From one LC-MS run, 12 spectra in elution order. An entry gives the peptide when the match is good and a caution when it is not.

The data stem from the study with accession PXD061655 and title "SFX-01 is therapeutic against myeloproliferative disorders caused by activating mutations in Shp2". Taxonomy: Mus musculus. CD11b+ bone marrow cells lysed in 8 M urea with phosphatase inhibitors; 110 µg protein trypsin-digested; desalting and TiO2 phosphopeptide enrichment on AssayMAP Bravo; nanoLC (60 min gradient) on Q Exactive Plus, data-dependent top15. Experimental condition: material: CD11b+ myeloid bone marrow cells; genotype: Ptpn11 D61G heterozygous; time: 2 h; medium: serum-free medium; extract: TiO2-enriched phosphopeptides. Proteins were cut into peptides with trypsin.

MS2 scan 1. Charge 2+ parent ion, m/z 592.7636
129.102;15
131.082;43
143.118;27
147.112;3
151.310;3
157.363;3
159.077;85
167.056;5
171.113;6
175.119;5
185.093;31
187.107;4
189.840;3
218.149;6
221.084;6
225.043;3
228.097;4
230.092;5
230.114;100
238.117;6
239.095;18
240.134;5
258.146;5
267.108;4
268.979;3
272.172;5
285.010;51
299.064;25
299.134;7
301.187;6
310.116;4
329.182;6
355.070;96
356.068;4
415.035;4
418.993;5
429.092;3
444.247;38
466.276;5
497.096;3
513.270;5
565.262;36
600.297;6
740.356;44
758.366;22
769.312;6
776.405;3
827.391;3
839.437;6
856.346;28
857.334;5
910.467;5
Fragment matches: y1-H2O (129.102), a2 (131.082), internal AV-CO (143.118), y1 (147.112), b2 (159.077), internal AV (171.113), internal VS (187.107), y2 (218.149), b3 (230.114), internal AVS-H2O (240.134), internal AVS (258.146), a4 (301.187), b4 (329.182), y4 (444.247), y5-H3PO4 (513.270), y6-H3PO4 (600.297), b9-H3PO4 (740.356), y8-H3PO4 (758.366), y7 (769.312), y8 (856.346)
Candidate sequences:
1. SAAVSASS(+79.97)PEAK (confidence 0.85)
2. SAAVSAS(+79.97)SPEAK (confidence 0.10)
The site of the modification is ambiguous.
Precursor mass error: +0.4 ppm

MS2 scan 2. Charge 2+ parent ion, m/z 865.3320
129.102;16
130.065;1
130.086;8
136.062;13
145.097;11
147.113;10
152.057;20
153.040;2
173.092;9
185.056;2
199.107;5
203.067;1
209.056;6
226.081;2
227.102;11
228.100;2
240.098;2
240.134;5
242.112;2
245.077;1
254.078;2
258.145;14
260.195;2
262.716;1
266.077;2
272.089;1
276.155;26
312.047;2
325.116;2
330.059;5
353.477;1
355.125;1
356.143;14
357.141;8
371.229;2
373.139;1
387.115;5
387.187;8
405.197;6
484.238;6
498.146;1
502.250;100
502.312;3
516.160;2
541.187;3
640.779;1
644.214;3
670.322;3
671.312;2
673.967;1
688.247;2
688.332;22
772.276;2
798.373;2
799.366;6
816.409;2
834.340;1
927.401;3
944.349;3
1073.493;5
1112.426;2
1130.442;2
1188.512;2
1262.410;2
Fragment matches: y1-H2O (129.102), y1-NH3 (130.086), a2 (145.097), y1 (147.113), b2 (173.092), internal DS-H2O (185.056), internal PE-CO (199.107), internal DS (203.067), internal PE (227.102), b3-H3PO4 (242.112), internal DE (245.077), y2-H2O (258.145), y2 (276.155), internal PEE (356.143), b4-H3PO4 (357.141), y3-H2O (387.187), y3 (405.197), y4-H2O (484.238), y4 (502.250), y5-H2O (670.322), y5-NH3 (671.312), b7-H3PO4 (688.247), y5 (688.332), y6-H2O (798.373), y6-NH3 (799.366), b9-H3PO4 (944.349), y8 (1073.493), b10-H3PO4 (1130.442), y9 (1188.512)
Candidate sequences:
1. TAS(+79.97)DSDEQQWPEEK (confidence 0.80)
2. TASDS(+79.97)DEQQWPEEK (confidence 0.15)
The site of the modification is ambiguous.

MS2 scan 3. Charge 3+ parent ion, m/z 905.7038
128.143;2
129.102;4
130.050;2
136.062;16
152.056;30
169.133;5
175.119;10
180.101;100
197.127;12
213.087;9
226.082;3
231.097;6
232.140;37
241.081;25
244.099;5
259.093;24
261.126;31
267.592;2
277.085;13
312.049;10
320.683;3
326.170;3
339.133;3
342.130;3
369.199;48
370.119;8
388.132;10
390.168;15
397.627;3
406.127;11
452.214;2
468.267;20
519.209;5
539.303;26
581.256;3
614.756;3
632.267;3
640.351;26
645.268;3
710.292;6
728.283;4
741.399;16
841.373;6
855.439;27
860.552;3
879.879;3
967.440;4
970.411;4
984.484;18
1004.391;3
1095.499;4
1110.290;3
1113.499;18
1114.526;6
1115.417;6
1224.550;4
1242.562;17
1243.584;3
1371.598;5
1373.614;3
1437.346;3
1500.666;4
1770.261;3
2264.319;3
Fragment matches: y1 (175.119), b2-CH4SO (197.127), internal ET-H2O (213.087), internal ET (231.097), y2 (232.140), internal EE-H2O (241.081), internal EE (259.093), b2 (261.126), internal M(+15.99)E (277.085), b3-CH4SO (326.170), y3 (369.199), internal EEE (388.132), b3 (390.168), internal M(+15.99)EE (406.127), y4 (468.267), b4 (519.209), y5 (539.303), y6 (640.351), y7 (741.399), y8 (855.439), y15++ (879.879), y9 (984.484), y11-H2O (1224.550), y11 (1242.562), y13 (1500.666)
Candidate sequences:
1. IM(+15.99)EETS(+79.97)GIEEEEEEENTTAVHGR (confidence 0.75)
2. IM(+15.99)EET(+79.97)SGIEEEEEEENTTAVHGR (confidence 0.25)
The site of the modification is ambiguous.

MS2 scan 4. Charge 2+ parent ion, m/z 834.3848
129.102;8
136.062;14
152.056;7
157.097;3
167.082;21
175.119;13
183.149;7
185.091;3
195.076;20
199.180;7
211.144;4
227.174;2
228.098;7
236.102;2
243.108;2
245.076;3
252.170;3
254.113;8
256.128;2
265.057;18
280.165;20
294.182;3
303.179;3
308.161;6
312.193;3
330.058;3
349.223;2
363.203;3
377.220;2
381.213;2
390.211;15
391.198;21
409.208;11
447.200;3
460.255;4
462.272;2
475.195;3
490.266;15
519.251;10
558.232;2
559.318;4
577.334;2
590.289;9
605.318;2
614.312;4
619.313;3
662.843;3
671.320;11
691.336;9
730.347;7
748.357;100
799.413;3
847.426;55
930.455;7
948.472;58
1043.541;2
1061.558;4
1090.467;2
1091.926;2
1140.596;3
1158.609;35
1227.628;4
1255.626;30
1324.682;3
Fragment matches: internal VG-CO (129.102), internal VG (157.097), internal SP-H2O (167.082), y1 (175.119), internal PL-CO (183.149), internal SP (185.091), internal PL (211.144), b3-H2O (228.098), internal PS(+79.97) (265.057), internal PLT-H2O (294.182), y2 (303.179), internal PLT (312.193), y3 (390.211), internal PS(+79.97)PL (475.195), y4 (519.251), y5 (590.289), y13-H3PO4++ (662.843), y6 (691.336), y7-H2O (730.347), y7 (748.357), y8 (847.426), y9-H2O (930.455), y9 (948.472), y10-H2O (1043.541), y10 (1061.558), y11-H2O (1140.596), y11 (1158.609), y12-H3PO4 (1227.628), y13-H3PO4 (1324.682)
Candidate sequences:
1. ASSPS(+79.97)PLTVGTAESQR (confidence 0.95)
Precursor mass error: -0.8 ppm

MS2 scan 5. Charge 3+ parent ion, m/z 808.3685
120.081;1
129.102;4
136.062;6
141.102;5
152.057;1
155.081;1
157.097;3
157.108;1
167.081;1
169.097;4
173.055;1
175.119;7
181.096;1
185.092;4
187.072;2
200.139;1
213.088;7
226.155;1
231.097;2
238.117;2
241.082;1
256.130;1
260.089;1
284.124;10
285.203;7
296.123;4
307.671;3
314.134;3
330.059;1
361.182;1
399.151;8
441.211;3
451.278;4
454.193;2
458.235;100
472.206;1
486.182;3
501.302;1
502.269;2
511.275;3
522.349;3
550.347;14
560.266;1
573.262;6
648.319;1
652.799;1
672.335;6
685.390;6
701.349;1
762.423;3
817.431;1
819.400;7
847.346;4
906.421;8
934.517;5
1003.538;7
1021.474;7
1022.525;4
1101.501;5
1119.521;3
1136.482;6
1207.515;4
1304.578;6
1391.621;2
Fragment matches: Imm-F (120.081), internal PA-CO (141.102), internal PG (155.081), internal SP-CO (157.097), y1-H2O (157.108), internal SP-H2O (167.081), internal PA (169.097), y1 (175.119), y3++ (181.096), internal SP (185.092), internal AD (187.072), internal PD (213.088), internal KP (226.155), internal ASP-H2O (238.117), internal ASP (256.130), internal PAD (284.124), b2 (285.203), internal PDT-H2O (296.123), internal PDT (314.134), y3 (361.182), internal PADD (399.151), y4-NH3 (441.211), b4-H3PO4 (451.278), y4 (458.235), internal PDTAS (472.206), internal PADDS (486.182), b10-H3PO4++ (511.275), b5-H3PO4 (550.347), b10++ (560.266), y5 (573.262), b5 (648.319), y12++ (652.799), y6 (672.335), b7-H3PO4 (762.423), y7 (819.400), y8 (906.421), b9-H3PO4 (934.517), y9 (1021.474), b10-H2O (1101.501), b10 (1119.521), y10 (1136.482), y11 (1207.515), y12 (1304.578), y13 (1391.621)
Candidate sequences:
1. RKPS(+79.97)VPDTASPADDSFVDPGER (confidence 0.98)
Precursor mass error: +1.4 ppm

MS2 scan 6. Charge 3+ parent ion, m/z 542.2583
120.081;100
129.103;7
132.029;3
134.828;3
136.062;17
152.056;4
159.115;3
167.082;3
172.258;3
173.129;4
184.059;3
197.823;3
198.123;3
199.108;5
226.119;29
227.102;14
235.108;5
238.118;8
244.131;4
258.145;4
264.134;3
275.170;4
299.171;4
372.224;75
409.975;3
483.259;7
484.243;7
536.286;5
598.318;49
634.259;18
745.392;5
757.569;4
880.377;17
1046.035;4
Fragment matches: Imm-F (120.081), y1-H2O (129.103), internal PQ-CO (198.123), internal PE-CO (199.108), internal PQ (226.119), internal PE (227.102), y2-NH3 (258.145), y2 (275.170), b3-H3PO4 (299.171), y3 (372.224), y4-H2O (483.259), y4-NH3 (484.243), y5 (598.318), b6-H2O (634.259), y6 (745.392), b8 (880.377)
Candidate sequences:
1. KTS(+79.97)PASLDFPEPQK (confidence 0.65)
2. KT(+79.97)SPASLDFPEPQK (confidence 0.15)
3. KTSPAS(+79.97)LDFPEPQK (confidence 0.05)
The site of the modification is ambiguous.

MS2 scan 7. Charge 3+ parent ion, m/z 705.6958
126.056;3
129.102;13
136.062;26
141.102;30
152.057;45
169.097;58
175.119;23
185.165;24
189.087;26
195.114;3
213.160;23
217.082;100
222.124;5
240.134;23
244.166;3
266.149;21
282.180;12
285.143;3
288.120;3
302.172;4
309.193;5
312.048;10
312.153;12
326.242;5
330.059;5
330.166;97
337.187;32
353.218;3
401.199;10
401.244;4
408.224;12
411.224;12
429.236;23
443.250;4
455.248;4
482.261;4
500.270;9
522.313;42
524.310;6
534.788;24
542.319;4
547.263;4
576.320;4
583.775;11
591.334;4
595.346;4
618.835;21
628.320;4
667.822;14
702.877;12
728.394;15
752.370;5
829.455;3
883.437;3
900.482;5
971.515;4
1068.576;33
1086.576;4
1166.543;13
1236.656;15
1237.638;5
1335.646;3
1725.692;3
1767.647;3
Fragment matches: internal AP-CO (141.102), internal AP (169.097), y1 (175.119), internal LV-CO (185.165), a2 (189.087), internal LV (213.160), b2 (217.082), internal APA (240.134), internal PAP (266.149), internal LAP (282.180), a3 (302.172), b3-H2O (312.153), internal LVL (326.242), b3 (330.166), internal APAP (337.187), internal LAPA (353.218), internal PAPAA (408.224), b4-H2O (411.224), b4 (429.236), y4 (522.313), b5-H2O (524.310), y10-H3PO4++ (534.788), b5 (542.319), y10++ (583.775), y5-H3PO4 (591.334), b6-H2O (595.346), y12-H3PO4++ (618.835), y12++ (667.822), y14-H3PO4++ (702.877), y6-H3PO4 (728.394), y8-H3PO4 (900.482), y9-H3PO4 (971.515), y10-H3PO4 (1068.576), y10 (1166.543), y12-H3PO4 (1236.656)
Candidate sequences:
1. SELVLAPAPAPAATHS(+79.97)PLHR (confidence 0.99)
Precursor mass error: -0.9 ppm

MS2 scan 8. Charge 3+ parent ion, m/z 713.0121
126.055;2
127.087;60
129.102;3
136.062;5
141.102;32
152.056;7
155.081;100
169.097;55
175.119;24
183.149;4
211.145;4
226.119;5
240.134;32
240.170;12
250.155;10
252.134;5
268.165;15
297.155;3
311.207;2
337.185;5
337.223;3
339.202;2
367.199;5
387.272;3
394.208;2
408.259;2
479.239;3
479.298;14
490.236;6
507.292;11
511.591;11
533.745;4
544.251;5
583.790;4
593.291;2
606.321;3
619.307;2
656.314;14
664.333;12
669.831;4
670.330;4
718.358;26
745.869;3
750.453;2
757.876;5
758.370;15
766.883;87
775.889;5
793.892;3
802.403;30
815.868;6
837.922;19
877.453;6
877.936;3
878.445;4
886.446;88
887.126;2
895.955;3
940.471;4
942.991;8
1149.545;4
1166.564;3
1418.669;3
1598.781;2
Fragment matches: a2 (127.087), internal PA-CO (141.102), b2 (155.081), internal PA (169.097), y1 (175.119), internal PL-CO (183.149), internal PL (211.145), internal QP (226.119), internal PAA (240.134), a3 (240.170), b3-H2O (250.155), b3 (268.165), internal PAAP (337.185), internal APPT (367.199), a6 (479.298), y3 (490.236), b6 (507.292), y9-H3PO4++ (583.790), internal PPTAPE (593.291), y10-H3PO4++ (619.307), y5-H3PO4 (656.314), y11-H3PO4++ (669.831), y11-H3PO4++ M+1 (670.330), y12-H3PO4++ (718.358), y13-H3PO4++ (766.883), y14-H3PO4++ (802.403), y13++ (815.868), y15-H3PO4++ (837.922), y16-H3PO4++ (886.446), y7-H3PO4 (940.471), y17-H3PO4++ (942.991), y9-H3PO4 (1166.564)
Candidate sequences:
1. GPLPAAPPTAPERQPS(+79.97)WER (confidence 0.99)
Precursor mass error: -0.4 ppm

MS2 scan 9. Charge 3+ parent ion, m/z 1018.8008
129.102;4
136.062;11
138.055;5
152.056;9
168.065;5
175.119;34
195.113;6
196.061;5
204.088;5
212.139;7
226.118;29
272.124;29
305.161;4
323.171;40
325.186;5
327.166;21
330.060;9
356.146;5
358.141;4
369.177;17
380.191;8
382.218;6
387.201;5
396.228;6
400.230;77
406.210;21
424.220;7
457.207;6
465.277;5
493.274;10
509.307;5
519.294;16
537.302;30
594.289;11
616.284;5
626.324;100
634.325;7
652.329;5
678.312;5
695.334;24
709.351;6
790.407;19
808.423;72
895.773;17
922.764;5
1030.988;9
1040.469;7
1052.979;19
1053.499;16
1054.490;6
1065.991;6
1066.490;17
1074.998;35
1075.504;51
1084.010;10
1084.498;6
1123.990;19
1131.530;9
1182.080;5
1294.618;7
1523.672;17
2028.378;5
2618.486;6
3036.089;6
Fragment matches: a2 (129.102), y1 (175.119), internal PP (195.113), internal PQ (226.118), b3 (272.124), internal PPQ (323.171), internal PQT (327.166), internal PEE (356.146), internal EPM (358.141), b4 (369.177), y3-H2O (382.218), internal ERT (387.201), y3 (400.230), internal PPQT (424.220), internal PPQTL (537.302), b6 (594.289), y5 (626.324), b7-NH3 (678.312), b7 (695.334), b8-H2O (790.407), b8 (808.423), y19-H3PO4++ (1074.998), y19-H3PO4++ M+1 (1075.504), y19++ (1123.990), b21++ (1131.530), y21-H3PO4++ (1182.080), y23-H3PO4++ (1294.618)
Candidate sequences:
1. VGDPPQTLPEEPMEVQGAERTS(+79.97)PEPQR (confidence 0.65)
2. VGDPPQTLPEEPMEVQGAERT(+79.97)SPEPQR (confidence 0.20)
The site of the modification is ambiguous.

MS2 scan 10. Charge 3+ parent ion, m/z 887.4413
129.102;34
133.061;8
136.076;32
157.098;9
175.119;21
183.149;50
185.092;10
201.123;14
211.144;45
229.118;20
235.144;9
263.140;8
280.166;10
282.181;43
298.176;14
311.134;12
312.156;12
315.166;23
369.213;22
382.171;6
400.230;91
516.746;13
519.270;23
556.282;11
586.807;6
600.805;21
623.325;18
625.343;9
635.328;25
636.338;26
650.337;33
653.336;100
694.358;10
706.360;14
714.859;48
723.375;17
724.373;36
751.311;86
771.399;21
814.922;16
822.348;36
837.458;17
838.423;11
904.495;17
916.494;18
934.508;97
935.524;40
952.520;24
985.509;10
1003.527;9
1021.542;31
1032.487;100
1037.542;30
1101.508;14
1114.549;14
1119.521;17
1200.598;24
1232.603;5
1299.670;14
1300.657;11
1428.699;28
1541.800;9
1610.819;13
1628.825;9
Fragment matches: Imm-Y (136.076), internal PS-CO (157.098), y1 (175.119), internal PL-CO (183.149), internal PS (185.092), internal SL (201.123), internal PL (211.144), internal LD (229.118), internal YV-CO (235.144), internal YV (263.140), internal PSL-H2O (280.166), internal PLA (282.181), internal PSL (298.176), b3 (315.166), internal SPLA (369.213), y3 (400.230), y9++ (516.746), b10++ (519.270), y5-H3PO4 (556.282), b11++ (600.805), b6 (625.343), b12++ (650.337), y6-H3PO4 (653.336), b13++ (714.859), y7-H3PO4 (724.373), y6 (751.311), b14++ (771.399), b15++ (814.922), y7 (822.348), y8-H3PO4 (837.458), b9-H2O (904.495), y9-H3PO4 (934.508), y10-H3PO4 (1021.542), y9 (1032.487), b10 (1037.542), y10-H2O (1101.508), y10 (1119.521), b11 (1200.598), y11 (1232.603), b12 (1299.670), b13 (1428.699), b14 (1541.800), b15-H2O (1610.819), b15 (1628.825)
Candidate sequences:
1. KADGPRPSLDYVELSPLAPSS(+79.97)PQR (confidence 0.90)
2. KADGPRPSLDYVELSPLAPS(+79.97)SPQR (confidence 0.10)
The site of the modification is ambiguous.
Precursor mass error: +0.5 ppm

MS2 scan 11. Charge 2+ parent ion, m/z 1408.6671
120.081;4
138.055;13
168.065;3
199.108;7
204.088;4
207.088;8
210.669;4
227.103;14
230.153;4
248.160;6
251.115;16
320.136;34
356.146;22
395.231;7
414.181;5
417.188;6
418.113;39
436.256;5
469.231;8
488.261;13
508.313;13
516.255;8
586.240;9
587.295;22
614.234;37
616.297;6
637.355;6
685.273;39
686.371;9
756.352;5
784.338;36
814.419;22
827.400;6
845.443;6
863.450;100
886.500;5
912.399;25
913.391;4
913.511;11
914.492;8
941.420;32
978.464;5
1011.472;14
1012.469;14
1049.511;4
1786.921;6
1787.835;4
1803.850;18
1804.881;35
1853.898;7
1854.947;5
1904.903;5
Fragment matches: Imm-F (120.081), y2-H2O (230.153), y2 (248.160), b2 (251.115), b3-H3PO4 (320.136), internal PEE (356.146), y3 (395.231), internal PGMQ (414.181), b4-H3PO4 (417.188), b3 (418.113), internal PEEL (469.231), y4 (508.313), b5-H3PO4 (516.255), a5 (586.240), b5 (614.234), internal PEELF (616.297), y5 (637.355), y7-H2O (845.443), y7 (863.450), y8 (978.464), y9 (1049.511)
Candidate sequences:
1. (+42.01)-AHS(+79.97)PVQSGLPGMQNLKADPEELFTK (confidence 0.90)
Precursor mass error: -2.0 ppm

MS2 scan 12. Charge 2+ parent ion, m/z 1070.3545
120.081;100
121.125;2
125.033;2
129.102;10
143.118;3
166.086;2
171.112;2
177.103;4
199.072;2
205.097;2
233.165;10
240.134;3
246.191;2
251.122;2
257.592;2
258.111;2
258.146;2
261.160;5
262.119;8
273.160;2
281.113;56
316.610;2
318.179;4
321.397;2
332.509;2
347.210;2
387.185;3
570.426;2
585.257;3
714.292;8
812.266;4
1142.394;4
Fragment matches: Imm-F (120.081), internal GL-CO (143.118), internal GL (171.112), internal GF-CO (177.103), internal GF (205.097), internal LF-CO (233.165), b2-H2O (240.134), b2 (258.146), internal LF (261.160), internal GFG (262.119), y2 (281.113), internal FGL (318.179), b3 (387.185), b5-H3PO4 (585.257), b6-H3PO4 (714.292), b6 (812.266)
Candidate sequences:
1. KEES(+79.97)EES(+79.97)EDDM(+15.99)GFGLFD (confidence 0.90)
Precursor mass error: -0.4 ppm